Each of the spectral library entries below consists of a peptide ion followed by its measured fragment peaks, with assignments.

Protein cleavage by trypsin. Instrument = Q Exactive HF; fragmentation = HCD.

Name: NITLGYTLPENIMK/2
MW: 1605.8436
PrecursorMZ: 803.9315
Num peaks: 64
101.071 3
104.053 10 imm(M)
110.072 3
119.049 3
120.081 18
129.102 7 y1-H2O
130.065 8
130.086 4 y1-NH3
136.076 39 imm(Y)
141.102 8
143.118 3
147.113 8 y1
155.118 13
173.129 17
175.119 4
183.113 12
183.150 3
185.165 3
187.144 25 internal-IT-CO
193.098 4
197.129 4 internal-IT-H2O
200.140 100 a2
201.124 14
207.113 4
211.108 4 b2-NH3
213.160 4
214.009 11
215.139 14 internal-IT
227.103 7 internal-PE
228.135 67 b2
235.107 11
267.145 3
272.160 3 internal-TLG
278.153 8 y2
285.156 3
294.144 4
295.128 3
296.197 2
302.676 22
310.211 7
311.171 66 b3-H2O
312.156 4 b3-NH3
322.140 3 internal-GYT
329.182 24 b3
341.145 13 internal-PEN
348.193 4
395.229 3
407.229 3
417.212 3
424.254 14 b4-H2O
426.234 8
454.231 13 internal-LPEN
505.280 11 y4
585.274 3 internal-PENIM
714.352 8 y6-NH3
731.376 72 y6
785.392 4
844.462 13 y7
945.507 23 y8
1108.566 13 y9
1146.527 4
1165.595 32 y10
1278.670 10 y11
1379.723 11 y12
Match confidence: 0.99

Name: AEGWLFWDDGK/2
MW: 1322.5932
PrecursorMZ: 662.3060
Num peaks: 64
102.055 32 imm(E)
104.053 6
110.072 7
120.081 32 imm(F)
128.071 3
129.103 28 y1-H2O
130.066 9
130.087 8 y1-NH3
132.081 14
136.076 24
143.118 6
147.113 16 y1
155.082 27
157.134 7
159.076 6 internal-EG-CO
159.092 82 imm(W)
173.092 100 a2
175.119 7
185.129 7
186.124 8 y2-H2O
187.072 9 internal-EG
187.086 11
198.103 6
201.087 60 b2
204.134 40 y2
215.139 6
216.113 35 internal-GW-CO
233.165 7 internal-LF-CO
242.150 3
244.108 47 internal-GW
245.077 7
251.103 9
258.109 25 b3
261.160 10 internal-LF
272.176 6
279.098 11
300.156 7
301.186 12
302.675 29
306.160 6 internal-FW-CO
319.161 35 y3
334.156 7 internal-FW
342.145 3
355.140 11 internal-EGW-H2O
357.192 17 internal-GWL
373.151 8 internal-EGW
398.182 6
416.194 27 a4
417.139 5 internal-WDD
434.188 32 y4
444.189 11 b4
449.183 3 internal-FWD
508.350 7
529.277 7
564.209 7 internal-FWDD
602.257 3 y5-H2O
620.268 53 y5
668.309 3
677.294 3
749.326 6 y6-H2O
767.337 78 y6
800.462 10
880.421 60 y7
1123.523 29 y9
Match confidence: 0.99

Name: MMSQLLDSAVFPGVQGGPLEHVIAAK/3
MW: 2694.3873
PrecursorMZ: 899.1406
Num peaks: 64
101.072 35 imm(Q)
104.053 39 imm(M)
120.081 100 imm(F)
129.102 39 y1-H2O
130.087 18 y1-NH3
136.076 50
142.069 14
147.113 36 y1
155.081 47 internal-PG
159.092 14
187.090 70
201.124 20 y2-NH3
213.160 16 internal-VI
216.098 71 internal-SQ
218.150 25 y2
226.155 21
227.103 13
235.093 78 a2
242.150 14 internal-QL
244.093 14
254.150 37 internal-PGV
256.093 23 internal-DSA-H2O
258.145 32 internal-SAV
263.088 58 b2
274.103 32 internal-DSA
289.187 41 y3
302.150 14 internal-FPG
302.671 78
328.187 58
329.182 46 internal-SQL
342.203 13 internal-LLD
347.138 24 internal-MSQ
350.121 19 b3
369.177 14
373.171 37 internal-DSAV
373.224 15
382.208 42 internal-PGVQ
402.271 31 y4
412.182 15
413.276 20
427.256 22
441.272 24
442.269 15 internal-SQLL
460.169 16 b4-H2O
460.222 20 internal-MSQL
478.179 23 b4
520.241 15
573.306 19
591.263 24 b5
601.833 17 y12-NH3 2+
638.398 24 y6
687.367 16
736.916 96 y15 2+
810.451 43 y16 2+
977.583 25 y9
1034.600 18 y10
1091.620 59 y11
1202.656 27 y12-NH3
1204.601 35
1219.681 24 y12
1255.673 13
1258.670 52
1472.826 86 y15
1619.897 20 y16
Match confidence: 0.99

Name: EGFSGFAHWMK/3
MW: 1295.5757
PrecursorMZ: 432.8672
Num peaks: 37
102.055 4 a1
103.055 3
104.053 1 imm(M)
110.072 7 imm(H)
117.066 2
120.081 100 imm(F)
129.102 7 y1-H2O
130.087 6 y1-NH3
136.076 1
141.066 3
147.113 10 y1
159.092 2 imm(W)
166.087 3
169.061 6 b2-H2O
175.119 1
177.102 12 internal-GF-CO
199.181 3
205.097 6 internal-GF
207.113 6
209.103 1 internal-AH
214.113 3
221.092 2
278.154 3 y2
288.135 2
292.129 3 internal-GFS
302.657 1
302.678 5
316.130 1 b3-H2O
324.146 2 internal-HW
395.184 2 internal-AHW
438.714 3 y7 2+
464.235 5 y3
482.229 2 y8 2+
601.291 4 y4
672.331 7 y5
698.422 2
819.399 2 y6
Match confidence: 0.99

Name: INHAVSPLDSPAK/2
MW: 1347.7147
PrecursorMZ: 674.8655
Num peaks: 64
101.072 6
110.072 100 imm(H)
116.071 6
129.102 54 y1-H2O
130.086 28 y1-NH3
141.103 5
143.118 6 internal-AV-CO
144.022 5
147.113 46 y1
159.076 9
171.113 7 internal-AV
173.128 5
175.119 10
181.061 18
181.108 18 internal-HA-CO
182.092 5
183.113 7
185.092 9 internal-SP
185.165 6
201.123 10 y2-NH3
209.104 46 internal-HA
211.108 6 b2-NH3
214.119 5
214.173 5
228.134 12 b2
244.166 7
246.181 6
252.109 20 internal-NH
260.196 7
262.086 24
280.103 6
282.144 6
285.157 6
290.161 6
302.665 61 b6-H2O 2+
302.686 13
308.171 11 internal-HAV
315.203 71 y3
323.147 5 internal-NHA
326.171 8 internal-PLD
347.183 23 b3-H2O
348.166 20 b3-NH3
351.142 16
365.193 74 b3
402.235 80 y4
404.726 5
413.202 7 internal-SPLD
419.204 20 b4-NH3
422.212 7 internal-NHAV
436.232 38 b4
507.306 5 a5
517.261 8 y5
518.272 9 b5-NH3
535.296 20 b5
561.301 38 y11 2+
707.319 9
727.400 42 y7
814.431 83 y8
892.415 17
913.499 73 y9
917.470 7
984.537 71 y10
988.510 6
1034.526 5 b10
Match confidence: 0.98

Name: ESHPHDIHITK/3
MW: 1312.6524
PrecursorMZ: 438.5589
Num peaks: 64
101.071 9
102.056 12 a1
110.072 100 imm(H)
113.071 9
126.055 3
129.066 6
129.103 46 y1-H2O
130.087 28 y1-NH3
131.082 13
136.076 3
138.066 3
141.066 2
143.118 10
145.097 3
147.113 38 y1
159.077 7
161.074 3
166.061 11
171.076 6
171.113 2
175.119 10
189.087 2 a2
197.128 2 internal-IT-H2O
199.072 3 b2-H2O
207.125 6 internal-HP-CO
215.139 6 internal-IT
223.156 11 internal-IH-CO
225.099 9 internal-SH
230.150 8 y2-H2O
235.119 21 internal-HP
248.161 22 y2
249.656 6 y4 2+
251.150 18 internal-IH
253.093 3 internal-HD
274.129 3
302.670 11
306.119 3
306.198 7 y5 2+
308.135 10
318.120 10
336.130 22 b3-H2O
350.145 10 internal-PHD
354.141 5 b3
361.245 12 y3
366.177 7 internal-HDI
419.188 3
432.240 2 y7 2+
454.212 3
459.257 3
463.227 3 internal-PHDI
468.210 8 b8-H2O 2+
480.766 3 y8 2+
498.304 11 y4
503.238 6 internal-HDIH
572.296 2
600.291 9 internal-PHDIH
611.389 6 y5
618.326 5
619.304 11
685.270 17 b6-H2O
703.278 5 b6
726.412 6 y6
798.353 11 b7-H2O
935.407 5 b8-H2O
Match confidence: 0.99